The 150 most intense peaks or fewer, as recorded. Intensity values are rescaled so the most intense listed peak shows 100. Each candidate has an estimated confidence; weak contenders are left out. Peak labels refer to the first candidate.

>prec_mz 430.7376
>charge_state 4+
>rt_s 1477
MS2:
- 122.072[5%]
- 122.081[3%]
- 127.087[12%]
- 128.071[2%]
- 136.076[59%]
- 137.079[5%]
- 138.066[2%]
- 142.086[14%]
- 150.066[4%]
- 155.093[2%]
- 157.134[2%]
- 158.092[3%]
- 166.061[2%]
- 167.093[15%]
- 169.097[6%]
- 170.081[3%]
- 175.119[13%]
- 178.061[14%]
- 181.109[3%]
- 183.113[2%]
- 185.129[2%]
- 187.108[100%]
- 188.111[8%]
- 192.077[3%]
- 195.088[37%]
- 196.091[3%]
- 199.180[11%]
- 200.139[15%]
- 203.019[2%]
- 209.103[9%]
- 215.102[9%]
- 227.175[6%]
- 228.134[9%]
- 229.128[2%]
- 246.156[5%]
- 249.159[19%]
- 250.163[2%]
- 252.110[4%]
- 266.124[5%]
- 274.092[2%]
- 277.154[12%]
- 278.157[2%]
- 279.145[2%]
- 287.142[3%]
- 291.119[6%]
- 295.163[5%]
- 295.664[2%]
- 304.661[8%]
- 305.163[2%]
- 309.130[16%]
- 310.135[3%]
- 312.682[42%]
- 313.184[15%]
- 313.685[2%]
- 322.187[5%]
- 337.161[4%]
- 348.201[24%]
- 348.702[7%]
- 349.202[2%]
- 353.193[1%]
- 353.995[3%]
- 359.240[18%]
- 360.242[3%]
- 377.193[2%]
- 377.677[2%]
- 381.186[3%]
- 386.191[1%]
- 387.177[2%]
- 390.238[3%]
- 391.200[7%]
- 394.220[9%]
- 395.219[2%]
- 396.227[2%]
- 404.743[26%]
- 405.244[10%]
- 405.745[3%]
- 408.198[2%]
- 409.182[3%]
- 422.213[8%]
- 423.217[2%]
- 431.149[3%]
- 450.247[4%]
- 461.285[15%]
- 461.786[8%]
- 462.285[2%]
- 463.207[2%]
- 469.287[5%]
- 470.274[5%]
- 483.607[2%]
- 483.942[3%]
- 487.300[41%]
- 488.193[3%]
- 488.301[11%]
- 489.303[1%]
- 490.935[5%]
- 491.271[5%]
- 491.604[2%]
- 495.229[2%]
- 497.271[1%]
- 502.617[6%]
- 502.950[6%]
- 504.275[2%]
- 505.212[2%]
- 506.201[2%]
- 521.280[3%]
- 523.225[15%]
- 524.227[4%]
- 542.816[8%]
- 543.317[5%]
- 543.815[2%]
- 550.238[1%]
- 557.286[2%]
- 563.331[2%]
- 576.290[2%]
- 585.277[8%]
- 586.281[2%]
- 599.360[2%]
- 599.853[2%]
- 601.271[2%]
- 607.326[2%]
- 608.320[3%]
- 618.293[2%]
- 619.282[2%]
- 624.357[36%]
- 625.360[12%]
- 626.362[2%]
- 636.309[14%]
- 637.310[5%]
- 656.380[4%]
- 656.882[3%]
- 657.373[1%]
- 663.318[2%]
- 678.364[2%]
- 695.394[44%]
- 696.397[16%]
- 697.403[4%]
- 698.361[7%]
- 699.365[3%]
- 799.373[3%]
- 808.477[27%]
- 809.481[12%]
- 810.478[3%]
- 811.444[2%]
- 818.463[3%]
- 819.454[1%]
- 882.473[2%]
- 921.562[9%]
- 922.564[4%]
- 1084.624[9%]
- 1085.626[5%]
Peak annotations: 175.119 y1 +R | 246.156 y2 +A | 359.240 y3 +L | 487.300 y4 +Q | 624.357 y5 +H | 312.682 y5 2+ | 695.394 y6 +A | 348.201 y6 2+ | 808.477 y7 +L | 404.743 y7 2+ | 921.562 y8 +I | 461.285 y8 2+ | 1084.624 y9 +Y | 542.816 y9 2+ | 599.360 y10 2+ +I | 656.380 y11 2+ +N | 483.607 y12 3+ +H | 502.617 y13 3+ +G | 215.102 b2 +DV | 409.182 b4 +GH | 523.225 b5 +N | 636.309 b6 +I | 799.373 b7 +Y | 158.092 y1-NH3 | 229.128 y2-NH3 | 469.287 y4-H2O | 470.274 y4-NH3 | 607.326 y5-NH3 | 678.364 y6-NH3 | 396.227 y7-NH3 2+ | 505.212 b5-H2O | 506.201 b5-NH3 | 618.293 b6-H2O | 619.282 b6-NH3 | 608.320 b11-H2O 2+ | 187.108 a2 | 381.186 a4 | 495.229 a5 | 157.134 internal LA-CO | 167.093 internal GH-CO | 181.109 internal AH-CO | 185.129 internal LA | 195.088 internal GH | 199.180 internal IL-CO | 200.139 internal NI-CO | 209.103 internal AH | 227.175 internal IL | 228.134 internal NI | 249.159 internal IY-CO | 252.110 internal HN | 266.124 internal HQ | 277.154 internal IY | 309.130 internal GHN | 322.187 internal LAH | 337.161 internal AHQ | 390.238 internal IYI | 391.200 internal NIY | 408.198 internal VGHN | 422.213 internal GHNI | 450.247 internal LAHQ | 136.076 imm Y | 137.079 imm Y iso1 | 188.111 a2 iso1 | 196.091 internal GH iso1 | 250.163 internal IY-CO iso1 | 278.157 internal IY iso1 | 310.135 internal GHN iso1 | 313.184 y5 2+ iso1 | 313.685 y5 2+ iso2 | 348.702 y6 2+ iso1 | 349.202 y6 2+ iso2 | 360.242 y3 iso1 | 405.244 y7 2+ iso1 | 405.745 y7 2+ iso2 | 423.217 internal GHNI iso1 | 461.786 y8 2+ iso1 | 462.285 y8 2+ iso2 | 483.942 y12 3+ iso1 | 488.301 y4 iso1 | 489.303 y4 iso2 | 502.950 y13 3+ iso1 | 524.227 b5 iso1 | 543.317 y9 2+ iso1 | 543.815 y9 2+ iso2 | 625.360 y5 iso1 | 626.362 y5 iso2 | 637.310 b6 iso1 | 656.882 y11 2+ iso1 | 696.397 y6 iso1 | 697.403 y6 iso2 | 809.481 y7 iso1 | 810.478 y7 iso2 | 922.564 y8 iso1 | 1085.626 y9 iso1
Assignment: DVGHNIYILAHQLAR 0.99
Chemical formula: C77H122N24O21; Calculated mass: 1718.9216 Da; Intensity explained: 83%; Cleavages seen: 13 of 14; Protein's organism: Mus musculus; Measured neutral mass: 1718.921 Da

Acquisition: Sample: Mus musculus. The sample: material: testis lysate; treatment: immunoprecipitation with anti-SMG7. Enzyme used for proteolysis: trypsin. The measurements used LTQ Orbitrap Elite as the mass spectrometer and HCD for fragmentation.